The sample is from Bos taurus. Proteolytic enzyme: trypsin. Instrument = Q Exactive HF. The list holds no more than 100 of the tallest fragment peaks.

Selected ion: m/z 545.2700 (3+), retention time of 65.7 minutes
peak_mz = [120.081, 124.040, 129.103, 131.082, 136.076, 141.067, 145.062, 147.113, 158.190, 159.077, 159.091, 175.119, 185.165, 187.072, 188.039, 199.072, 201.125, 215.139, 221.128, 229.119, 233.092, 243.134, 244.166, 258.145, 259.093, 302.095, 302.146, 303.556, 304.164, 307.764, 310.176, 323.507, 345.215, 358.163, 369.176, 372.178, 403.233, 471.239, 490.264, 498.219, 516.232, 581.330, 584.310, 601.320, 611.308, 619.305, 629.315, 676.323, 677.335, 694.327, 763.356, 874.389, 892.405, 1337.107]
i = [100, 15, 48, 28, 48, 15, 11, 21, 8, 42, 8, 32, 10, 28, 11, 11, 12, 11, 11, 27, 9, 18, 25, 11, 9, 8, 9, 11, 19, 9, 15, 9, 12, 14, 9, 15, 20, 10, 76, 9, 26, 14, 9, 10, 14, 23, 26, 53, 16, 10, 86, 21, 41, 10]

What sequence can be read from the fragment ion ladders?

The neutral mass calculated from the precursor m/z 545.2700 and charge 3+ is 1632.788 Da.

From the C-terminus, the y series, with water plus one proton (19.018) as its origin:
y1 175.119: +156.101 = R
y2 304.164: +129.045 = E
y3 403.233: +99.069 = V
y4 490.264: +87.031 = S
y5 619.305: +129.041 = E
y6 676.323: +57.018 = G
y7 763.356: +87.033 = S
y8 892.405: +129.049 = E
From the final y ion to the full peptide (MH+): 741.39 = a gap (residues unknown)

The b-ion series, read from the N-terminus, with a start of 1.007 (one proton):
b2 159.077: +158.070 = maybe A + S, or G + T; order not shown
b3 258.145: +99.068 = V
b5 516.232: +258.087 = perhaps E + E
b6 629.315: +113.083 = L/I

From b 629.315, y 892.405 and the neutral mass: 113.08 = L/I

These steps get as far as <158.070>V<258.087>LLESGESVER, leaving the gaps open. Any L could be I.

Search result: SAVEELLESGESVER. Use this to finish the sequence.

The gap of 158.070 is SA, calculated 158.069.
The gap of 258.087 is EE, calculated 258.085.
Calculated mass 1632.784 Da; observed 1632.788 Da.

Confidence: 0.99
Peak labels:
m/z 131.082: a2+
m/z 141.067: b2-H2O+
m/z 145.062: SG internal
m/z 159.077: b2+
m/z 175.119: y1+
m/z 187.072: GE internal
m/z 201.125: VE-CO internal
m/z 215.139: EL-CO internal
m/z 229.119: VE internal
m/z 243.134: EL internal
m/z 258.145: b3+
m/z 259.093: EE internal
m/z 304.164: y2+
m/z 358.163: VEE internal
m/z 369.176: b4-H2O+
m/z 372.178: EEL internal
m/z 403.233: y3+
m/z 490.264: y4+
m/z 498.219: b5-H2O+
m/z 516.232: b5+
m/z 601.320: a6+
m/z 611.308: b6-H2O+
m/z 619.305: y5+
m/z 629.315: b6+
m/z 676.323: y6+
m/z 763.356: y7+
m/z 874.389: y8-H2O+
m/z 892.405: y8+